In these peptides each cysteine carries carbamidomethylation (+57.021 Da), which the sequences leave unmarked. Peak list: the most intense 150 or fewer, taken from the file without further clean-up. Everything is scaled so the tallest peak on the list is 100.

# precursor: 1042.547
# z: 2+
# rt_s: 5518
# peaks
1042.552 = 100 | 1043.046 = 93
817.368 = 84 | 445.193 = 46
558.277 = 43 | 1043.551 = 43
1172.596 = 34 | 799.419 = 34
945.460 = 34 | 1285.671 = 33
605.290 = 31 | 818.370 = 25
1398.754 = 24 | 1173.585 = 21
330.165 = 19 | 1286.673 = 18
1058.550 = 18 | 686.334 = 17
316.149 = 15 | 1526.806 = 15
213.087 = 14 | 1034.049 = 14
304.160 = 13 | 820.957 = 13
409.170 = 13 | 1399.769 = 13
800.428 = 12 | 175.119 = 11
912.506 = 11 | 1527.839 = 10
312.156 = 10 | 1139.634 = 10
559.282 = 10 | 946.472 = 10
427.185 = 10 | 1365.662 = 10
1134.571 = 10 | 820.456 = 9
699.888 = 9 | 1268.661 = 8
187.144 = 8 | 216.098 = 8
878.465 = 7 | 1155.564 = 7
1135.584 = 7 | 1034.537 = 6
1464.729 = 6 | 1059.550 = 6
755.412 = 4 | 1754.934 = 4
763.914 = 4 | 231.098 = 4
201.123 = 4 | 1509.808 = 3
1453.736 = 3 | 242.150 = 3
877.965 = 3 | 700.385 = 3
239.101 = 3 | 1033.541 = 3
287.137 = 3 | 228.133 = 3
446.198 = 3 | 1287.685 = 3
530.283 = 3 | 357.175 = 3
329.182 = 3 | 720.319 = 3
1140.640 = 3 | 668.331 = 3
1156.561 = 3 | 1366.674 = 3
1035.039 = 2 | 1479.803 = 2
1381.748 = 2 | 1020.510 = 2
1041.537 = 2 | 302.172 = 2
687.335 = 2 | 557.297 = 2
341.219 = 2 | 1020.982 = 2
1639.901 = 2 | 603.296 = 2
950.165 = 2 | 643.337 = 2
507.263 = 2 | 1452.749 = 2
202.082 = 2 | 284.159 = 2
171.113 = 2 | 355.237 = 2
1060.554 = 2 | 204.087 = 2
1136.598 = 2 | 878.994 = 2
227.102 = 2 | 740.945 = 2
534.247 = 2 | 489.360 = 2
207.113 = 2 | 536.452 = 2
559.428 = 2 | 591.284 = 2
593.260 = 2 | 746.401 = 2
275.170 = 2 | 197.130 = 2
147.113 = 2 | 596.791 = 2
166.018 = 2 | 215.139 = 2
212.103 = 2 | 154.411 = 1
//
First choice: [+42.0106]-STVDLQLLNLKPDATEER
Match probability: 0.99
Lower-ranked matches: none found
Mods: acetylation on the N-terminus; Chemical formula: C89H150N24O33; Monoisotopic mass: 2083.0797 Da; Intensity explained: 85%; Bond coverage: 15 of 17; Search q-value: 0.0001; Protein's organism: Giardia intestinalis; Measured neutral mass: 2083.079 Da
Peak annotations: {"175.119": "y1+", "201.123": "int TV", "213.087": "b2-H2O+", "228.133": "int LN", "231.098": "b2+", "242.150": "int LQ", "287.137": "y2-NH3+", "302.172": "a3+", "304.160": "y2+", "312.156": "b3-H2O+", "316.149": "int TVD", "330.165": "b3+", "341.219": "int LLN", "355.237": "int LQL", "357.175": "int DLQ", "427.185": "b4-H2O+", "445.193": "b4+", "446.198": "b4+ 13C", "530.283": "a5+", "534.247": "y4+", "558.277": "b5+", "559.282": "b5+ 13C", "605.290": "y5+", "643.337": "y11++", "668.331": "b6-H2O+", "686.334": "b6+", "687.335": "b6+ 13C", "699.888": "y12++", "700.385": "y12++ 13C", "720.319": "y6+", "755.412": "y13-NH3++", "763.914": "y13++", "799.419": "b7+", "800.428": "b7+ 13C", "817.368": "y7+", "818.370": "y7+ 13C", "820.456": "y14++", "820.957": "y14++ 13C", "877.965": "y15++", "912.506": "b8+", "945.460": "y8+", "946.472": "y8+ 13C", "1033.541": "precursor-H2O++", "1034.049": "precursor-NH3++", "1042.552": "precursor++", "1043.046": "precursor++ 13C", "1043.551": "precursor++ 13C2", "1058.550": "y9+", "1059.550": "y9+ 13C", "1060.554": "y9+ 13C2", "1139.634": "b10+", "1140.640": "b10+ 13C", "1155.564": "y10-NH3+", "1156.561": "y10-NH3+ 13C", "1172.596": "y10+", "1268.661": "y11-NH3+", "1285.671": "y11+", "1286.673": "y11+ 13C", "1287.685": "y11+ 13C2", "1381.748": "y12-NH3+", "1398.754": "y12+", "1399.769": "y12+ 13C", "1479.803": "b13+", "1509.808": "y13-NH3+", "1526.806": "y13+", "1639.901": "y14+", "1754.934": "y15+"}

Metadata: Sampled organism(s): Giardia lamblia ATCC 50803. Experimental condition: material: trophozoite cells; medium: TYI-S-33; strain: WB-C6; genotype: parental, metronidazole sensitive. Protease for the digest: trypsin. Fragment spectra were generated by HCD and measured on Q Exactive Plus.